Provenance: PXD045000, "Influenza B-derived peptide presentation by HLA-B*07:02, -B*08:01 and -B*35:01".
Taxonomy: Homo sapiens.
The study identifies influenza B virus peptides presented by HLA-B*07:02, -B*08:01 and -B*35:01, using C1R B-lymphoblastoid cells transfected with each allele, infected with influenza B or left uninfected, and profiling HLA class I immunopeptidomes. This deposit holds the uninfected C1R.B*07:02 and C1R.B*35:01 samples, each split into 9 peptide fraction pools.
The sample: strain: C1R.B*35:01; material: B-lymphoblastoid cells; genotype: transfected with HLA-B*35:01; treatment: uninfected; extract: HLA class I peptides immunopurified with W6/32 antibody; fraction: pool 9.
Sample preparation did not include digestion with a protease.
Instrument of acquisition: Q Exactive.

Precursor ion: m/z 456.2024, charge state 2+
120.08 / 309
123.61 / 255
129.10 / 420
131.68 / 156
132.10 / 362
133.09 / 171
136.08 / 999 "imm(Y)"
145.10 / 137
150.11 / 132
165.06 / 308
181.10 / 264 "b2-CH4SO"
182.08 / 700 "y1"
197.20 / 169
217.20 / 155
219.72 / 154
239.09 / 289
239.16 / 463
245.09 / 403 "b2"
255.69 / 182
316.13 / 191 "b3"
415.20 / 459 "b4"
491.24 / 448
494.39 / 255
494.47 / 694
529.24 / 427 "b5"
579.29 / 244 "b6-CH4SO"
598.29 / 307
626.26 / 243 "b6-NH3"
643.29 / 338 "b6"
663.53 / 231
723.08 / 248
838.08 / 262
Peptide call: M[Oxidation]PAVNNSY 98%
Formula: C38H58N10O14S
Calculated monoisotopic mass: 910.3855 Da
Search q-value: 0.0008
Protein match: Interleukin-3 receptor subunit alpha (IL3RA, P26951)
Location: 60-67
Protein's organism: Homo sapiens
Stretches of unproven order: M1-P2